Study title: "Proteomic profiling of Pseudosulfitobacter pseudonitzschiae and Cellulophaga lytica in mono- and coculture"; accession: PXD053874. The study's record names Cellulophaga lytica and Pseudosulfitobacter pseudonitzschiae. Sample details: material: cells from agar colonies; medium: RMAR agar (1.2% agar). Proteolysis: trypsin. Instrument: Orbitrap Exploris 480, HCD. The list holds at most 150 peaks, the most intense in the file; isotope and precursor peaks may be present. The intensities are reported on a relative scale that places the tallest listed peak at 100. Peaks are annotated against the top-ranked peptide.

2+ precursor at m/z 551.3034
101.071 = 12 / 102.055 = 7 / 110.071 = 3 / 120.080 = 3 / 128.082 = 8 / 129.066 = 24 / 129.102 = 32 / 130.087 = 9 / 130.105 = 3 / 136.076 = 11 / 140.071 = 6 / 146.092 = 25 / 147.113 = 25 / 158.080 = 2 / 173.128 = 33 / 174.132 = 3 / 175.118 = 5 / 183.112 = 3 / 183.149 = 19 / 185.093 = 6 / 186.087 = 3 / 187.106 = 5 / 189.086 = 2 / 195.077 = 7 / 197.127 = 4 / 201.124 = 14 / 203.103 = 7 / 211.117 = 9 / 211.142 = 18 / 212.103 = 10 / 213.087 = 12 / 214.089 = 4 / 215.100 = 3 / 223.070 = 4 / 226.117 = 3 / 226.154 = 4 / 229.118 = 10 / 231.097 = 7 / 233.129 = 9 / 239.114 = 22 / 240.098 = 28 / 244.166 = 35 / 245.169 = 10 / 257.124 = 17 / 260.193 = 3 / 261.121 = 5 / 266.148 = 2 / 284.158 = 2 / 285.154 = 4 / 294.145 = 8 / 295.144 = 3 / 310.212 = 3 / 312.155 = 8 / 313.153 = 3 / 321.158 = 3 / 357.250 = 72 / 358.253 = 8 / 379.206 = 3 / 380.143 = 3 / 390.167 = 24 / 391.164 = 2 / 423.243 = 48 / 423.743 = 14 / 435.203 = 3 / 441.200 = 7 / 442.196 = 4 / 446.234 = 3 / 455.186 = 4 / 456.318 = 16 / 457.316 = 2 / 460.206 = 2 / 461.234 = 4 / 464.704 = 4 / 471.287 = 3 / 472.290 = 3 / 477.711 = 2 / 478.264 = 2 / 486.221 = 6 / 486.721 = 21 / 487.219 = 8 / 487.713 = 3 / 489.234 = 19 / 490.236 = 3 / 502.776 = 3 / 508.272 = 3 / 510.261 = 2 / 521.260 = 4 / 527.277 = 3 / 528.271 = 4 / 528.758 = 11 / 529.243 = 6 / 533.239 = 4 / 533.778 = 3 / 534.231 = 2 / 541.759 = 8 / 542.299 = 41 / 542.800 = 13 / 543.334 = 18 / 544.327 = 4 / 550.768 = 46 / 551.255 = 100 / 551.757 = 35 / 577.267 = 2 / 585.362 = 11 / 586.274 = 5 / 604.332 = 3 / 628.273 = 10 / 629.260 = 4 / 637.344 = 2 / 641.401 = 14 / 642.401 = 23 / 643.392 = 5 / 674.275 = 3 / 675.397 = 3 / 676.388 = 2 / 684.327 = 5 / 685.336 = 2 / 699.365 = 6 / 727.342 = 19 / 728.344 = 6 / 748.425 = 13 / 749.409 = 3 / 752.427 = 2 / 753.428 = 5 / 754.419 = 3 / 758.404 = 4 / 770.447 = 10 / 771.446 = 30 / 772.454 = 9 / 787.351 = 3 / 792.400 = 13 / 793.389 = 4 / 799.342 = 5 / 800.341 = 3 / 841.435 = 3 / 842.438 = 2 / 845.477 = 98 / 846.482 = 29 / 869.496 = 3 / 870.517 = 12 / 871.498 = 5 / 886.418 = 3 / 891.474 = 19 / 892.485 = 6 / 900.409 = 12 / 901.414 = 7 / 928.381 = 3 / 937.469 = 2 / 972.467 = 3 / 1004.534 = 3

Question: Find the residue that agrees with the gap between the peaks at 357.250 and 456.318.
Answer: Observed difference: 99.068. Matching residue: valine (V). Residue mass: 99.068.

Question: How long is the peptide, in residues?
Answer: Number of residues: 9.

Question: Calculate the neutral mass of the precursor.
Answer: Subtract 1.00728 from the m/z and multiply the result by 2: 1100.592 Da.

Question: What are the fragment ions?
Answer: 147.113 (y1), 260.193 (y2), 357.250 (y3), 456.318 (y4), 585.362 (y5), 748.425 (y6), 845.477 (y7), 423.243 (y7^2), 257.124 (b2), 129.102 (y1-H2O), 130.087 (y1-NH3), 478.264 (y8-H2O^2), 239.114 (b2-H2O), 240.098 (b2-NH3), 628.273 (b5-H2O), 629.260 (b5-NH3), 727.342 (b6-H2O), 101.071 (a1), 542.299 (prec-H2O^2), 310.212 (VPI internal), 390.167 (PYE internal), 489.234 (PYEV internal), 102.055 (imm(E)), 136.076 (imm(Y)), 130.105 (y1-H2O 13C), 358.253 (y3 13C), 423.743 (y7^2 13C), 490.236 (PYEV internal 13C), 542.800 (prec-H2O^2 13C), 728.344 (b6-H2O 13C), 846.482 (y7 13C)

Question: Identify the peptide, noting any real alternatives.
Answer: QQPYEVPIK
Confidence in the match: 99%

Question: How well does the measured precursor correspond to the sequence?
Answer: Calculation gives m/z 551.3006, hence an error of +5.1 ppm.

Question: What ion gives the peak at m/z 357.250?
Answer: The peak at m/z 357.250 belongs to y3, i.e. the last 3 residues (PIK), charge 1+.

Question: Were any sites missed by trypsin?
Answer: No site was missed.

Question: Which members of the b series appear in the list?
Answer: b2.